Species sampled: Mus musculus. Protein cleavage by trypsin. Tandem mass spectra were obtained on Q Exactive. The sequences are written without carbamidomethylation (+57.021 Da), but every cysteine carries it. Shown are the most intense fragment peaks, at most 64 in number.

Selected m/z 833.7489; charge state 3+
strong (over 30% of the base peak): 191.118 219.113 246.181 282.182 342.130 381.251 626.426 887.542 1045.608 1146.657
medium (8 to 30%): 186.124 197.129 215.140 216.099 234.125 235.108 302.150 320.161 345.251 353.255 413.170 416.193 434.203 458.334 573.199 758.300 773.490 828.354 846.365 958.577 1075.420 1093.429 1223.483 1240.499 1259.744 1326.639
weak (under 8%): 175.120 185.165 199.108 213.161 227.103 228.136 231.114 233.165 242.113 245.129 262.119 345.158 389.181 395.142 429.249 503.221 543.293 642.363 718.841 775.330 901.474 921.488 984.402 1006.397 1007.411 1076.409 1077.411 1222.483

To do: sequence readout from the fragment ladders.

Neutral precursor mass: 2498.225 Da, from m/z 833.7489 at charge 3+.

y-ion series, C-terminus onward, starting at 19.018 (water plus a proton):
y2 246.181: +227.163 = a gap that may be K + V (this step gives no order)
y3 345.251: +99.070 = V
y4 458.334: +113.083 = L/I
y6 626.426: +168.092 = a gap that may be A + P (this step gives no order)
y7 773.490: +147.064 = F
y8 887.542: +114.052 = N
y9 958.577: +71.035 = A
y10 1045.608: +87.031 = S
y11 1146.657: +101.049 = T
y12 1259.744: +113.087 = L/I
Subtracting the last y ion from MH+: 1239.49 = an unread stretch

We read the b series from the N-terminus, starting from a proton (1.007):
b2 219.113: +218.106 = a gap that may be A + F (this step gives no order)
b3 320.161: +101.048 = T
b4 434.203: +114.042 = N
b 775.330: +341.127 = an unread stretch
b 846.365: +71.035 = A
b 1006.397: +160.032 = C(+57.02)
b 1093.429: +87.032 = S
b 1240.499: +147.070 = F

These singly charged ions give only part of the sequence: {218.106}TN{341.127}ACSFLTSANF{168.092}LV{227.163}. Mass does not tell L from I, so L stands for either.

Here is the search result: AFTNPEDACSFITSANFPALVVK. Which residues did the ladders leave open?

218.106 Da is AF, whose residues add up to 218.106.
341.127 Da is PED, whose residues add up to 341.122.
168.092 Da is PA, whose residues add up to 168.090.
227.163 Da is VK, whose residues add up to 227.163.
Whole peptide: calculated 2498.215 Da, measured 2498.225.

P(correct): 99%
Peaks accounted for: 246.181 -> y2; 345.251 -> y3; 458.334 -> y4; 626.426 -> y6; 773.490 -> y7; 887.542 -> y8; 958.577 -> y9; 1045.608 -> y10; 1146.657 -> y11; 1259.744 -> y12; 219.113 -> b2; 320.161 -> b3; 434.203 -> b4; 775.330 -> b7; 846.365 -> b8; 1006.397 -> b9; 1093.429 -> b10; 1240.499 -> b11; 302.150 -> b3-H2O; 416.193 -> b4-H2O; 758.300 -> b7-NH3; 828.354 -> b8-H2O; 1075.420 -> b10-H2O; 1076.409 -> b10-NH3; 1222.483 -> b11-H2O; 1223.483 -> b11-NH3; 191.118 -> a2; 185.165 -> internal LV-CO; 197.129 -> internal IT-H2O; 199.108 -> internal PE-CO; 213.161 -> internal LV; 215.140 -> internal IT; 216.099 -> internal TN; 227.103 -> internal PE; 234.125 -> internal NF-CO; 235.108 -> internal SF; 245.129 -> internal FP; 262.119 -> internal NF; 282.182 -> internal PAL; 342.130 -> internal PED; 381.251 -> internal PALV; 395.142 -> internal CSF; 413.170 -> internal PEDA; 429.249 -> internal FPAL; 573.199 -> internal PEDAC; 1077.411 -> b10-NH3 M+1